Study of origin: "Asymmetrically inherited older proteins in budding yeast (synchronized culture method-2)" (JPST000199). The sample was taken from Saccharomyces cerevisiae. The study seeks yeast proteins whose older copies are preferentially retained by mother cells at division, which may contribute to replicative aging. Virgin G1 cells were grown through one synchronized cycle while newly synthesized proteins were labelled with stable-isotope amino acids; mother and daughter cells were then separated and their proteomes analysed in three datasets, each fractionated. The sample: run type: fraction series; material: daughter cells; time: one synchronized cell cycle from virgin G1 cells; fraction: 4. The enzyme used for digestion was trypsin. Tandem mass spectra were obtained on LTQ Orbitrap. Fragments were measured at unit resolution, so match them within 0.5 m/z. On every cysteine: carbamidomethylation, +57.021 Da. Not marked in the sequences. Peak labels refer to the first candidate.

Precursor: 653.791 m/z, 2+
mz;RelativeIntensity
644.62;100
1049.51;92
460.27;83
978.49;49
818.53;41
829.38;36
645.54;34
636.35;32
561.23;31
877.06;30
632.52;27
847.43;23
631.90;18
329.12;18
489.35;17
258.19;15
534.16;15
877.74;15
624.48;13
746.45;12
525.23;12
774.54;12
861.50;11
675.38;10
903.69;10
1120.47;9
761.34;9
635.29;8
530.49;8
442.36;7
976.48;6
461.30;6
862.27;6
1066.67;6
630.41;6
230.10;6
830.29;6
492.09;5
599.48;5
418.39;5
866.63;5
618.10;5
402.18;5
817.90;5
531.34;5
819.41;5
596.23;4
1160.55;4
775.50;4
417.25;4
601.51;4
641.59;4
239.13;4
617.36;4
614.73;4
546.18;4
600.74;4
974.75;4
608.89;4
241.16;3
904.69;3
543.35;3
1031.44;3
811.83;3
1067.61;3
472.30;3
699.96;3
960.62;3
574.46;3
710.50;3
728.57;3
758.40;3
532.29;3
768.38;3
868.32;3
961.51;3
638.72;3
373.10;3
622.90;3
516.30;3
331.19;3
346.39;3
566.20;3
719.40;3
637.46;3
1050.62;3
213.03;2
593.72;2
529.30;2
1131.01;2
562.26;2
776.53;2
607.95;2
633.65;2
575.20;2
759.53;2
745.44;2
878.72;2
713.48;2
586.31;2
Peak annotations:
* 230.10 = a2
* 258.19 = b2
* 329.12 = b3
* 442.36 = y4-H2O
* 460.27 = y4
* 489.35 = b4
* 525.23 = y10^2
* 543.35 = y5-H2O
* 546.18 = b5
* 561.23 = y5
* 562.26 = y5 iso1
* 632.52 = y6
* 633.65 = y6 iso1
* 644.62 = parent-H2O^2
* 675.38 = b6
* 746.45 = b7
* 761.34 = y7
* 818.53 = y8
* 829.38 = b8-H2O
* 830.29 = b8-H2O iso1
* 847.43 = b8
* 978.49 = y9
* 1049.51 = y10
* 1050.62 = y10 iso1
* 1120.47 = y11
* 1160.55 = b11
Peptide: WAACGEATPSEK, probability 99%
Molecular formula: C55H83N15O20S
Matched intensity: 59%
Protein: Mitochondrial ATPase complex subunit ATP10 (ATP10, P18496)
Protein positions: 258-269
Protein's organism: Saccharomyces cerevisiae
Neutral mass: 1305.567 Da